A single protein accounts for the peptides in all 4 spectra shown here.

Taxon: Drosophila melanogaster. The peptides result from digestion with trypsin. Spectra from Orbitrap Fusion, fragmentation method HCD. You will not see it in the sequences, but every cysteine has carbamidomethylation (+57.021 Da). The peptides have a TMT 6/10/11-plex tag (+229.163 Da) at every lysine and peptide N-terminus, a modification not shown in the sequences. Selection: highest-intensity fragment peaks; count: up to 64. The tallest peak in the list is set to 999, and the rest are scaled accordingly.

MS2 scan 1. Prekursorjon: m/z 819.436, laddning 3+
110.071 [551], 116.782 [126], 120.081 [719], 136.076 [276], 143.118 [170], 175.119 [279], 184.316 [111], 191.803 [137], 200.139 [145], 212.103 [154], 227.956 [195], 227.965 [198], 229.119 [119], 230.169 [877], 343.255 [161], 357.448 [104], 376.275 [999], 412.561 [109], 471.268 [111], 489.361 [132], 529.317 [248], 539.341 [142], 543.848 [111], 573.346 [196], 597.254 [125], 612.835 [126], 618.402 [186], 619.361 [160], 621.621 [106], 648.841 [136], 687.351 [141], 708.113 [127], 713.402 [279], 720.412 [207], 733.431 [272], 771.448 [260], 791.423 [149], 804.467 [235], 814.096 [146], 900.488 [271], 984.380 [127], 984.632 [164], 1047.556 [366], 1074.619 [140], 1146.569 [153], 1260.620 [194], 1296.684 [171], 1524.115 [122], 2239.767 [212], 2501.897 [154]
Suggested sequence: LADLEEFISGPNHADIQ[Deamidated]K (prob. 0.90)
Identified fragments:
376.275: y1
618.402: y3
733.431: y4
804.467: y5
471.268: y6(2+)
1296.684: y10
648.841: y10(2+)
343.255: b1
529.317: b3
771.448: b5
900.488: b6
1047.556: b7
212.103: internal PN
229.119: internal DL
110.071: immonium H
120.081: immonium F
230.169: whole tag

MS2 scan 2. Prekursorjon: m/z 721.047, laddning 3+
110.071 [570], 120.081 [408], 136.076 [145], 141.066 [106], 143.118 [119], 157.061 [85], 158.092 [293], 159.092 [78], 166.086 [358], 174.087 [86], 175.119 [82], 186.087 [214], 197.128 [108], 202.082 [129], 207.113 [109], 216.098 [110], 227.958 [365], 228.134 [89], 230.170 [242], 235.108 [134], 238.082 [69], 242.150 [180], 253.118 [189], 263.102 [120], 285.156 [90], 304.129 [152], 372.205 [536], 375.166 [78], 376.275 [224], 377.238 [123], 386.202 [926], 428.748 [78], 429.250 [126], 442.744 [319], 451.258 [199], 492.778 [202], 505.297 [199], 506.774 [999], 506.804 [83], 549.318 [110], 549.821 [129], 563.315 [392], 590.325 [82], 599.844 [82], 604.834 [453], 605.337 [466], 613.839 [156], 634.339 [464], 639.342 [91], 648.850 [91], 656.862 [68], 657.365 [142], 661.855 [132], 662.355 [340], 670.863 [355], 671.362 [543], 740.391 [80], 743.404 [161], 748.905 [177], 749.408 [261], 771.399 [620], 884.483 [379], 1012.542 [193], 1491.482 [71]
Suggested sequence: FQEHLQLTNVGINANSF (prob. 0.99)
Identified fragments:
166.086: y1
253.118: y2
377.238: b1
505.297: b2
634.339: b3
771.399: b4
386.202: b4(2+)
884.483: b5
442.744: b5(2+)
1012.542: b6
506.774: b6(2+)
563.315: b7(2+)
613.839: b8(2+)
670.863: b9(2+)
748.905: b11(2+)
235.108: y2-H2O
604.834: b8-H2O(2+)
661.855: b9-H2O(2+)
740.391: b11-NH3(2+)
743.404: a4
158.092: internal NA-CO
174.087: internal NS-CO
186.087: internal NA
202.082: internal NS
216.098: internal TN
228.134: internal IN
242.150: internal LQ
285.156: internal GIN
110.071: immonium H
120.081: immonium F
230.170: whole tag
605.337: b8-H2O(2+) iso1
671.362: b9(2+) iso1
749.408: b11(2+) iso1

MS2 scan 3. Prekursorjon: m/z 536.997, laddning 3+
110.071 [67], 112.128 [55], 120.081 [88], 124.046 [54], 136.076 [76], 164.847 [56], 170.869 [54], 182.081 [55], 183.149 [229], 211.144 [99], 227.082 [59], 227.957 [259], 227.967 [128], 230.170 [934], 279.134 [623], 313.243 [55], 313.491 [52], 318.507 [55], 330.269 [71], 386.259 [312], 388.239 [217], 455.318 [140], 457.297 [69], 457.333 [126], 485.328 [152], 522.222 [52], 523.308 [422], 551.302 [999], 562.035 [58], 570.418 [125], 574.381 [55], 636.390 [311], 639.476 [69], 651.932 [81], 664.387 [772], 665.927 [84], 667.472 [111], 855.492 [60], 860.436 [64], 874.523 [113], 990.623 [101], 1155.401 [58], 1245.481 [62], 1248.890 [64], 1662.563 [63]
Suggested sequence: TGYLPLVKPY (prob. 0.99)
Identified fragments:
182.081: y1
279.134: y2
636.390: y3
388.239: b2
551.302: b3
664.387: b4
874.523: b6
665.927: b8(2+)
523.308: a3
183.149: internal LP-CO
211.144: internal LP
455.318: internal KP
457.333: internal VK
570.418: internal LVK
667.472: internal PLVK
136.076: immonium Y
230.170: whole tag

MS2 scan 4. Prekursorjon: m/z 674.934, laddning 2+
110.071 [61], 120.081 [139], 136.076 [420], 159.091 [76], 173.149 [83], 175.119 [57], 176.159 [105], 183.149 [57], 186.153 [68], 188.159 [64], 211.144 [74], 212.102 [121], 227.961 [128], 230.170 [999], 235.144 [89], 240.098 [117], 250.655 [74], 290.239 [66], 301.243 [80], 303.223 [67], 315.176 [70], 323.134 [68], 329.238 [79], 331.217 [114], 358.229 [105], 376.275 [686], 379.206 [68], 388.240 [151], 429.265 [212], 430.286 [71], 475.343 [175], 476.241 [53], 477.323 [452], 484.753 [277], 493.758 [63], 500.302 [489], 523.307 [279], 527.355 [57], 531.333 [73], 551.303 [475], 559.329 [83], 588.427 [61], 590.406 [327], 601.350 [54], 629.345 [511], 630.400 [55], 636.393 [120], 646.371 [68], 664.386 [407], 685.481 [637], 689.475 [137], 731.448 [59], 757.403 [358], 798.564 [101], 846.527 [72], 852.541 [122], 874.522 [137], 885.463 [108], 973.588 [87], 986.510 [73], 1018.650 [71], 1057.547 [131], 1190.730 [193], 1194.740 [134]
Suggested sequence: TGYLPLVK (prob. 0.99)
Identified fragments:
376.275: y1
475.343: y2
588.427: y3
685.481: y4
798.564: y5
1018.650: y7
331.217: b1
388.240: b2
551.303: b3
664.386: b4
874.522: b6
973.588: b7
646.371: b4-H2O
303.223: a1
523.307: a3
636.393: a4
846.527: a6
136.076: immonium Y
230.170: whole tag

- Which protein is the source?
  Clathrin heavy chain (Chc, P29742).